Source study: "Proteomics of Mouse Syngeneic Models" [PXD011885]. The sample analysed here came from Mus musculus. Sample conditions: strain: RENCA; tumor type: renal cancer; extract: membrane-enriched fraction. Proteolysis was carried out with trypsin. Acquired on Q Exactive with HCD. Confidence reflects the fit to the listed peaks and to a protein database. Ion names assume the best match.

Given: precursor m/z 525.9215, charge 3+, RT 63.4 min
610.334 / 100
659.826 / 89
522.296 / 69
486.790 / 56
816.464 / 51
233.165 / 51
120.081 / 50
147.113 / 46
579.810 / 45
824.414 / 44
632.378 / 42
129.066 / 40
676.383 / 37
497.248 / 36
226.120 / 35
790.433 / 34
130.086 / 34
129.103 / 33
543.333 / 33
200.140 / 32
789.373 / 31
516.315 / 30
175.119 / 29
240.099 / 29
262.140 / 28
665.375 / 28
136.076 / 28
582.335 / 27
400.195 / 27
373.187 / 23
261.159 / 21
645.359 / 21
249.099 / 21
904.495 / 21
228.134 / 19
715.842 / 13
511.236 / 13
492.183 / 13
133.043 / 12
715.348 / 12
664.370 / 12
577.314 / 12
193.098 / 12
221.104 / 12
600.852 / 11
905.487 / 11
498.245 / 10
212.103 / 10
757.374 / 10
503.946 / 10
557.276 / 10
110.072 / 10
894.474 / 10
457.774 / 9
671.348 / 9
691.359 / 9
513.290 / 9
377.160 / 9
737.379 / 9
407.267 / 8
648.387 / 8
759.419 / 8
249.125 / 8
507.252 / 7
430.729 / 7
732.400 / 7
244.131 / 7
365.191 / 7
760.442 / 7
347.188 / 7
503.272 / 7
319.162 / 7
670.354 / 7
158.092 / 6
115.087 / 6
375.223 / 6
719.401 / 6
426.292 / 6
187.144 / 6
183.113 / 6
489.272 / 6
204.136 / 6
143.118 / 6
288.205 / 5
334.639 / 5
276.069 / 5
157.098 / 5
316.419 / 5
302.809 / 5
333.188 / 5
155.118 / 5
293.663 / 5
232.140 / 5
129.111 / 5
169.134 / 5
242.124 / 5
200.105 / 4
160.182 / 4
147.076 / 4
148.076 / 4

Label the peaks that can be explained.
y1+ +R 175.12, y2+ +I 288.21, y4+ +EV 516.32, y5+ +E 645.36, y7++ +RI 457.77, y8++ +E 522.30, y9++ +D 579.81, y10++ +C(+57.02) 659.83, y1-NH3+ 158.09, y8-H2O++ 513.29, y11-NH3++ 715.35, b2-H2O+ 240.10, immonium C(cam) 133.04

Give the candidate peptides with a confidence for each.
EQC(+57.02)DERIEEVIR (near certain)
Probably mixed in: NREPLM(+15.99)PSPQFIK [z=3] - y1+ 147.11, b3+ 400.20, y3+ 407.27, b4+ 497.25, b5+ 610.33, y5+ 632.38, y7+ 816.46